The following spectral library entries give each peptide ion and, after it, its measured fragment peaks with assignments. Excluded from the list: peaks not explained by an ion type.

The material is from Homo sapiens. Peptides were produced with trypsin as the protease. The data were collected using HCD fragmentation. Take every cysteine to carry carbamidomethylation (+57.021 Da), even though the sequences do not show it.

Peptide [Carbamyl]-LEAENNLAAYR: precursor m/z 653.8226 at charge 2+
129.102 95 a1
157.097 68 b1
173.092 14 internal EA-28
175.119 32 y1
201.087 20 internal EA
286.139 70 b2
338.182 20 y2
357.175 9 b3
409.218 47 y3
480.256 57 y4
593.338 18 y5
707.384 31 y6
714.299 21 b6
804.396 17 y7-17
821.425 100 y7
827.387 55 b7
932.449 18 y8-18
950.468 73 y8
969.459 31 b9
1004.471 12 y9-17
1021.505 92 y9
1132.522 27 b10
1150.547 40 y10
Estimated probability: 99%